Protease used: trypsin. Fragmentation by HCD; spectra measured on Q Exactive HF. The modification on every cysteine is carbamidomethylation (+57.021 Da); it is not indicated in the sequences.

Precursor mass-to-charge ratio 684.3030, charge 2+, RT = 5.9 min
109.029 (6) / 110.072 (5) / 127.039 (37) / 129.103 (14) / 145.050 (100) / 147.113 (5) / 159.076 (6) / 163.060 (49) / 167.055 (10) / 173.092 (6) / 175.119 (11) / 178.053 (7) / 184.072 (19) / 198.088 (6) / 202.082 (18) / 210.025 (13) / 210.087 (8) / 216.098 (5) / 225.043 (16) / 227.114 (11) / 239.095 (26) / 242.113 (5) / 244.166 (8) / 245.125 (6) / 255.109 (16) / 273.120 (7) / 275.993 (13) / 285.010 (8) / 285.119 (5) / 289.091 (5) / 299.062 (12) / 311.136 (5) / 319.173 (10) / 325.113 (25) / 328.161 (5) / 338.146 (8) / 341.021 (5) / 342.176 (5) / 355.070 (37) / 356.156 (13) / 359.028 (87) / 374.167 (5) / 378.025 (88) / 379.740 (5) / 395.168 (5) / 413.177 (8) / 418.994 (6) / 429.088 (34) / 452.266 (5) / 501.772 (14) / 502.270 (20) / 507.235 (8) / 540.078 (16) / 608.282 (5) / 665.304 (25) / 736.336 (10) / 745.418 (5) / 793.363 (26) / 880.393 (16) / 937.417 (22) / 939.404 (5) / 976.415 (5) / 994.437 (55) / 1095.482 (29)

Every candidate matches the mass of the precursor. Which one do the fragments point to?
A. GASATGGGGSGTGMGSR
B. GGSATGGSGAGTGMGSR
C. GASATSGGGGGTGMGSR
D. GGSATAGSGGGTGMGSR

B = GGSATGGSGAGTGMGSR.

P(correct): 99%
What each peak is: 175.119 y1 | 184.072 b3-H2O | 198.088 int(GSA-H2O) | 202.082 b3 | 216.098 int(GSA) | 245.125 y2-NH3 | 255.109 b4-H2O | 273.120 b4 | 319.173 y3 | 356.156 b5-H2O | 374.167 b5 | 413.177 b6-H2O | 507.235 y5 | 608.282 y6 | 665.304 y7 | 736.336 y8 | 793.363 y9 | 880.393 y10 | 937.417 y11 | 994.437 y12 | 1095.482 y13